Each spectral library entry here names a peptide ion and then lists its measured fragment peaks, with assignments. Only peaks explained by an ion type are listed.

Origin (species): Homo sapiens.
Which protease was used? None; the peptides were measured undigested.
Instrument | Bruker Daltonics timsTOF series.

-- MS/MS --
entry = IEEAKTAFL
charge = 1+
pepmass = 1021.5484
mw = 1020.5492
mass/charge;INTENSITY;Ion
443.211;29;b4
579.344;60;y5
654.346;25;b6-H2O
672.352;100;b6
725.388;68;b7-H2O
743.385;38;b7
779.432;16;y7
890.452;87;b8
1003.546;37;precursor-H2O
Confidence: very strong

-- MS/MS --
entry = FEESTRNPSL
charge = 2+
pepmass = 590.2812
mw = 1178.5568
mass/charge;INTENSITY;Ion
277.113;4;b2
316.185;2;y3
406.158;7;b3
687.374;9;y6
774.405;43;y7
836.378;7;a7
846.371;3;b7-H2O
864.380;29;b7
885.443;8;y8-H2O
903.448;100;y8
1014.473;14;y9-H2O
1031.435;3;b9-NH3
1032.490;23;y9
Confidence: very strong

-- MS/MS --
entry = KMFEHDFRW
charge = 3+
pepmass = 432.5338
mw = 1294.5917
mass/charge;INTENSITY;Ion
243.113;3;b2-NH3
251.119;9;int(MF-CO)
252.118;3;int(MF-CO) M+1
279.110;4;int(MF)
344.159;7;y2-NH3
361.189;8;y2
372.159;2;y5-NH3²⁺
382.129;3;int(EHD)
414.170;3;int(FEH)
426.858;11;precursor-NH3³⁺
445.195;10;y6²⁺
508.260;63;y3
529.195;6;int(FEHD)
545.214;4;int(MFEH)
605.272;3;y4-H2O
623.288;100;y4
742.321;2;y5-H2O
760.349;88;y5
771.326;5;b6-NH3
871.373;11;y6-H2O
889.389;55;y6
1036.462;47;y7
1073.490;6;b8-H2O
1150.496;7;y8-NH3
1167.494;91;y8
Confidence: very strong

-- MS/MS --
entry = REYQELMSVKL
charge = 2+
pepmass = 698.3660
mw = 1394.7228
mass/charge;INTENSITY;Ion
260.192;2;y2
706.310;4;b5
819.396;5;b6
950.434;5;b7
1009.473;1;a8
1019.453;5;b8-H2O
1037.470;7;b8
1108.533;5;a9
1118.519;1;b9-H2O
1136.533;13;b9
1395.722;100;precursor
Confidence: very strong

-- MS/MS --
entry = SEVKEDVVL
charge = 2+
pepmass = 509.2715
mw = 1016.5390
mass/charge;INTENSITY;Ion
373.166;3;int(KED)
472.232;19;int(VKED)
555.270;6;b5-H2O
573.293;8;b5
688.314;47;b6
689.327;10;b6 M+1
702.394;7;y6
759.380;20;a7
769.367;10;b7-H2O
787.378;100;b7
801.469;3;y7
858.456;5;a8
886.440;25;b8
1017.554;10;precursor
Confidence: very strong